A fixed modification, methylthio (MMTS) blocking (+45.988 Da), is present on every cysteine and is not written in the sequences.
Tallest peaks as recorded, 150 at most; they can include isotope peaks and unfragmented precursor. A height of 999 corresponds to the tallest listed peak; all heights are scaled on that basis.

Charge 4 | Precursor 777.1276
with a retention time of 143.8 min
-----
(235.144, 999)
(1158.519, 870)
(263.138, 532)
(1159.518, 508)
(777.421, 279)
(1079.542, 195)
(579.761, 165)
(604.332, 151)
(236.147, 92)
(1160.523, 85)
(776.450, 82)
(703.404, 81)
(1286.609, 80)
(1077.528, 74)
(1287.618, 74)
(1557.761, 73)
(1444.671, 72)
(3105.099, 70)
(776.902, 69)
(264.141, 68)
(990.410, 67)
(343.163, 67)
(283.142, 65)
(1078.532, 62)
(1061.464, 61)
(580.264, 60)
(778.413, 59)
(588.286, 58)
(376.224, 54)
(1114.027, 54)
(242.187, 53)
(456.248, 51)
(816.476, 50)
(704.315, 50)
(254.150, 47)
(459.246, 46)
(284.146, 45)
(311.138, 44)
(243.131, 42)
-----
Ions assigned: 235.144 a2, 1158.519 y10, 263.138 b2, 1159.518 y10 iso1, 579.761 y10++, 236.147 a2 iso1, 1160.523 y10 iso2, 1286.609 y11, 1287.618 y11 iso1, 264.141 b2 iso1, 990.410 y8, 343.163 int LND, 1061.464 y9, 580.264 y10++ iso1, 588.286 y4, 376.224 b3, 242.187 int IK, 459.246 y3
Interpretation: YVILNDVHVDIM(+15.99)DYIKPATADDEHFR
How sure: high
Elemental formula: C139H209N35O44S
Calculated mass: 3104.4913 Da
Precursor error: -3.2 ppm
Bond coverage: 8 of 25
Protein: Coatomer subunit beta (SEC26, P41810)
Position in protein: 832-857
Organism: Saccharomyces cerevisiae
Residues whose order the peaks leave open: Y1-V2, L4-I15, T19-D22, H24-R26

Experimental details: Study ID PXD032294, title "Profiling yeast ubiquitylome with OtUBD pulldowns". organism=Saccharomyces cerevisiae. Sample details: material: whole cell lysate, affinity pulldown eluate; medium: YPD; time: mid-exponential phase. The protease used was trypsin. The instrument in this experiment was Q Exactive.